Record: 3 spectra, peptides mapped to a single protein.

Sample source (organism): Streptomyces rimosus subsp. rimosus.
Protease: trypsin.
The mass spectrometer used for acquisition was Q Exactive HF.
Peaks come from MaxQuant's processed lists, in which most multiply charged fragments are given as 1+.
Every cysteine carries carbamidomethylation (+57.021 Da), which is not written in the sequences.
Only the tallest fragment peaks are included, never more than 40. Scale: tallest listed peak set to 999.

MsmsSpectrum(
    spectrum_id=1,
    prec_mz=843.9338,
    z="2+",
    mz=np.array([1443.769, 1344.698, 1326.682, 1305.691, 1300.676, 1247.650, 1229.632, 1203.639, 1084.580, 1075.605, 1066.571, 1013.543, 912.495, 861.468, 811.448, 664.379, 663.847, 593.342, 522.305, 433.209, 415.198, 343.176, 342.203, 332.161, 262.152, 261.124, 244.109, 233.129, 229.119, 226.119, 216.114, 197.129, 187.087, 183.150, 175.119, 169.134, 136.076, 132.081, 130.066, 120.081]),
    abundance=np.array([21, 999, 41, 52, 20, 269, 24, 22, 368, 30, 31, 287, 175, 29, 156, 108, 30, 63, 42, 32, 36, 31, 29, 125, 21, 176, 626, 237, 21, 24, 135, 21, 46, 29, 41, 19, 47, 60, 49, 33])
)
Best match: GWVPYATTFAAFLSR [0.99]
Ions assigned:
mz,ion
175.119,y1 +R
262.152,y2 +S
522.305,y4 +FL
593.342,y5 +A
664.379,y6 +A
811.448,y7 +F
912.495,y8 +T
1013.543,y9 +T
1084.580,y10 +A
1247.650,y11 +Y
1344.698,y12 +P
1443.769,y13 +V
244.109,b2 +GW
343.176,b3 +V
1066.571,y10-H2O
1229.632,y11-H2O
1326.682,y12-H2O
663.847,y12-H2O^2
216.114,a2
169.134,int(VP-CO)
197.129,int(VP)
233.129,int(PY-CO)
261.124,int(PY)
332.161,int(PYA)
433.209,int(PYAT)
120.081,immonium F
136.076,immonium Y

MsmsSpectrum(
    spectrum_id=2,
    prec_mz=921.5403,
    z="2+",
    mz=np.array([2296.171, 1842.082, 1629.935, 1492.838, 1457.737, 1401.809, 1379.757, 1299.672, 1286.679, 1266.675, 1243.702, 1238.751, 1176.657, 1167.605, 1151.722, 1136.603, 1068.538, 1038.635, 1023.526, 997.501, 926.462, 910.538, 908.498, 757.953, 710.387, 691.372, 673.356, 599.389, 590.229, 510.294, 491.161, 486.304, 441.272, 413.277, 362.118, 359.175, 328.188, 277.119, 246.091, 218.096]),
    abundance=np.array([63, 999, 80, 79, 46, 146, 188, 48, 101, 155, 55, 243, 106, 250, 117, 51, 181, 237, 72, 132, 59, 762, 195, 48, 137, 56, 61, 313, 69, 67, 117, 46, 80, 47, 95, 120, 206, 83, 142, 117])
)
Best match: VIDLYSLKPVDLPTLR [0.99]
Ions assigned:
mz,ion
486.304,y4
599.389,y5 +L
910.538,y8 +PVD
1038.635,y9 +K
1151.722,y10 +L
1238.751,y11 +S
1401.809,y12 +Y
757.953,y13^2 +L
1629.935,y14 +D
328.188,b3 +VID
441.272,b4 +L
691.372,b6 +YS
1243.702,b11
673.356,b6-H2O
413.277,a4
1842.082,prec

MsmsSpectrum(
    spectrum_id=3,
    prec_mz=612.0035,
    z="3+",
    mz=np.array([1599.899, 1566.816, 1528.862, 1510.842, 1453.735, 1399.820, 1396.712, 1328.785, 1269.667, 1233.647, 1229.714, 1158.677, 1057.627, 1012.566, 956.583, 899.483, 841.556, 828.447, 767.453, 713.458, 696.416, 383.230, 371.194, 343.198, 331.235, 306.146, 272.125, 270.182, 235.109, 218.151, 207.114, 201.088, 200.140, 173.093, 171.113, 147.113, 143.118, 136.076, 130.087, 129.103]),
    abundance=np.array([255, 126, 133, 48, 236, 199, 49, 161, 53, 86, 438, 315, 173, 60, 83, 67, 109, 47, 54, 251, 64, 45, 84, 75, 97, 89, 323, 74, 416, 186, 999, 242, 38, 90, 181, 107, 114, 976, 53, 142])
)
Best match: AYAEAVATTDKPTAIIAK [0.99]
Ions assigned:
mz,ion
147.113,y1 +K
218.151,y2 +A
331.235,y3 +I
713.458,y7
841.556,y8 +K
956.583,y9 +D
1057.627,y10 +T
1158.677,y11 +T
1229.714,y12 +A
1328.785,y13 +V
1399.820,y14 +A
1528.862,y15 +E
1599.899,y16 +A
235.109,b2 +AY
306.146,b3 +A
129.103,y1-H2O
130.087,y1-NH3
200.140,y2-H2O
1510.842,y15-H2O
207.114,a2
143.118,int(AV-CO)
171.113,int(AV)
173.093,int(AT)
201.088,int(AE)
272.125,int(AEA)
343.198,int(AVAT)
371.194,int(AEAV)
383.230,int(PTAI)
136.076,immonium Y

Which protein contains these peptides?
Transketolase 2 (tktB, A0ABY3YVY9).

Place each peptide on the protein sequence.
AYAEAVATTDKPTAIIAK (229-246), GWVPYATTFAAFLSR (380-394), VIDLYSLKPVDLPTLR (530-545).

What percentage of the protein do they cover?
That is 49 of 623 residues, so 8%.